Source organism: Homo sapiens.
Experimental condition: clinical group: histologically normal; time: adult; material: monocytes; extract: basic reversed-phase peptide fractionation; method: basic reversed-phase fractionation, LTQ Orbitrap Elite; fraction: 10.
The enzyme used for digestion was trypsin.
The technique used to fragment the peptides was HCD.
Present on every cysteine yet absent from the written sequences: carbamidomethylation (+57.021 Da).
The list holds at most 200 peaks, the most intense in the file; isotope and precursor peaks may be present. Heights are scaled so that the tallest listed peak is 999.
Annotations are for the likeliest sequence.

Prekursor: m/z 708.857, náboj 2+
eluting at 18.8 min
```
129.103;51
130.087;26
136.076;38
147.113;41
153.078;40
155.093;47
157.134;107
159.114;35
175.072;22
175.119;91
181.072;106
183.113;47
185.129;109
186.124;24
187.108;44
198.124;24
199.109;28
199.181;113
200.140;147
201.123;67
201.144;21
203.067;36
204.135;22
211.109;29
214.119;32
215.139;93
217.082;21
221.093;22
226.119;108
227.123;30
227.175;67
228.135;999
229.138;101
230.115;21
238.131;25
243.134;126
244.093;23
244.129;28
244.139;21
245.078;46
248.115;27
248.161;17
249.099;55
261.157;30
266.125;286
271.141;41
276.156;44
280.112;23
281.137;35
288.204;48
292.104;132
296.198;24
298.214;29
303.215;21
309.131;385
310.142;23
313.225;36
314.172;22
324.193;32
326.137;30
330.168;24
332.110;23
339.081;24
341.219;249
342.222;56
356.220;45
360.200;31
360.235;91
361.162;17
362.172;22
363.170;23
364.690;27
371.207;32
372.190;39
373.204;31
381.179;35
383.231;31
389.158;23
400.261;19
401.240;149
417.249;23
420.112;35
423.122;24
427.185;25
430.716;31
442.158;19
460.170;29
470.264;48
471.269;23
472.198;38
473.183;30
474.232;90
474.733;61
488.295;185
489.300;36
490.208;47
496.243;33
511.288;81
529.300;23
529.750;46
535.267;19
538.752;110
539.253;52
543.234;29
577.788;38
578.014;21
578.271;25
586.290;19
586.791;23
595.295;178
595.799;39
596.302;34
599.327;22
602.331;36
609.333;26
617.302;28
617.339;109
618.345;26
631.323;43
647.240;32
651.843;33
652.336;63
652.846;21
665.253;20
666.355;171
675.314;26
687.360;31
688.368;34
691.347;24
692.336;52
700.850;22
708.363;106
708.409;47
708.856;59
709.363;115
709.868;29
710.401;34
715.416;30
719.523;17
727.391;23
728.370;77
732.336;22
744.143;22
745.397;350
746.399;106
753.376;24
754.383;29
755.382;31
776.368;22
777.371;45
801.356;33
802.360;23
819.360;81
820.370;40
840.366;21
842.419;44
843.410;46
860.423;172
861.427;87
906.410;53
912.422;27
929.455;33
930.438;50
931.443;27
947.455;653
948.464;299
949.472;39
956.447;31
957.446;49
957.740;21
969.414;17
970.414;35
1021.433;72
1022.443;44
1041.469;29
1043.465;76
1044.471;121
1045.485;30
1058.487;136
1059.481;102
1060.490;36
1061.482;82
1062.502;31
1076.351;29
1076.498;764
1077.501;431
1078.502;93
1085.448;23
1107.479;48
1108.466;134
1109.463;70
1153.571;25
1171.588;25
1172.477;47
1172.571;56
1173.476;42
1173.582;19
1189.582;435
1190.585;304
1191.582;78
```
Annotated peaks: 129.10 = y1-H2O, 130.09 = y1-NH3, 147.11 = y1, 175.07 = SD-CO internal, 199.18 = II-CO internal, 200.14 = a2, 201.14 = a2 isotope, 203.07 = SD internal, 215.14 = IE-CO internal, 217.08 = ES internal, 227.18 = II internal, 228.14 = b2, 229.14 = b2 isotope, 243.13 = IE internal, 244.09 = DQ internal, 244.14 = IE internal isotope, 303.22 = y2, 313.23 = a3, 330.17 = IES internal, 332.11 = ESD internal, 341.22 = b3, 342.22 = b3 isotope, 356.22 = IIE internal, 360.24 = y3, 364.69 = y6-NH3++, 373.20 = y6++, 430.72 = y7++, 460.17 = ESDQ internal, 470.26 = b4, 471.27 = b4 isotope, 474.23 = y8++, 474.73 = y8++ isotope, 488.30 = y4, 489.30 = y4 isotope, 529.75 = y9-H2O++, 538.75 = y9++, 539.25 = y9++ isotope, 586.29 = y10-H2O++, 586.79 = y10-H2O++ isotope, 595.30 = y10++, 595.80 = y10++ isotope, 596.30 = y10++ 2nd isotope, 599.33 = y5-H2O, 617.34 = y5, 618.35 = y5 isotope, 651.84 = y11++, 708.86 = parent++, 727.39 = y6-H2O, 728.37 = y6-NH3, 745.40 = y6, 746.40 = y6 isotope, 842.42 = y7-H2O, 860.42 = y7, 861.43 = y7 isotope, 930.44 = y8-NH3, 931.44 = y8-NH3 isotope, 947.46 = y8, 948.46 = y8 isotope, 949.47 = y8 2nd isotope, 1058.49 = y9-H2O, 1059.48 = y9-H2O isotope, 1060.49 = y9-H2O 2nd isotope, 1076.50 = y9, 1077.50 = y9 isotope, 1078.50 = y9 2nd isotope, 1189.58 = y10, 1190.59 = y10 isotope, 1191.58 = y10 2nd isotope
Ranked matches:
1) (+43.01)-AIIESDQEQGRK: 99%
Molecular formula: C57H97N19O23; Calculated monoisotopic mass: 1415.7005 Da; Intensity explained: 57%; Bonds covered: 11 of 11; Organism: Homo sapiens